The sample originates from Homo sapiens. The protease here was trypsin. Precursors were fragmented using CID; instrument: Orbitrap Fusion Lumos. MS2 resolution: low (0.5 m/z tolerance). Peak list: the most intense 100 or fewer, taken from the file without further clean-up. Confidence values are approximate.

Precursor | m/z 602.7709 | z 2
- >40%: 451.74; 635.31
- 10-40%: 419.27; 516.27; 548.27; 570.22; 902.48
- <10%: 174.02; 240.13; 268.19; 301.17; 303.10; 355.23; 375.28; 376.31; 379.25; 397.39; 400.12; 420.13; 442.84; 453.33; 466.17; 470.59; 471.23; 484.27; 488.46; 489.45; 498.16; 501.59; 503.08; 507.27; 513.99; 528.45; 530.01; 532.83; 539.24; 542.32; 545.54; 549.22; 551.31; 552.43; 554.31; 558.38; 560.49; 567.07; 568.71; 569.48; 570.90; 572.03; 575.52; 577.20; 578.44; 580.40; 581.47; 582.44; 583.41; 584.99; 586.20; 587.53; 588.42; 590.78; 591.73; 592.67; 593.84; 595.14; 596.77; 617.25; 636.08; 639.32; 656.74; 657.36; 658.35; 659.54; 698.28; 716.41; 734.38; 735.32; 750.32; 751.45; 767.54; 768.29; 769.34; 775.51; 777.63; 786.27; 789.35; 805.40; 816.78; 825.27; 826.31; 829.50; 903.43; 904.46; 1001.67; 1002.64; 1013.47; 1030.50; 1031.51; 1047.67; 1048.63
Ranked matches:
1. (+42.01)-MEPAVSEPM(+15.99)R, probability 99%
Chemical formula: C49H81N13O18S2; Calculated mass: 1203.5264 Da; Mass error: +0.7 ppm; From protein: Sterol-4-alpha-carboxylate 3-dehydrogenase, decarboxylating (NSDHL, Q15738); Protein positions: 1-10; Protein's organism: Homo sapiens; Observed mass: 1203.527 Da
Labelled peaks:
| m/z | ion |
|---|---|
| 419.27 | y3 +PM(+15.99)R |
| 548.27 | y4 +E |
| 635.31 | y5 +S |
| 734.38 | y6 +V |
| 902.48 | y8 +PA |
| 451.74 | y8^2 |
| 516.27 | y9^2 +E |
| 303.10 | b2 +(+42.01)-ME |
| 471.23 | b4 +PA |
| 570.22 | b5 +V |
| 657.36 | b6 +S |
| 786.27 | b7 +E |
| 442.84 | y8-18^2 |
| 507.27 | y9-18^2 |
| 768.29 | b7-18 |
| 542.32 | a5 |
| 593.84 | parent-18^2 |
| 420.13 | y3 isotope |
| 549.22 | y4 isotope |
| 658.35 | b6 isotope |
| 735.32 | y6 isotope |
| 769.34 | b7-18 isotope |
| 903.43 | y8 isotope |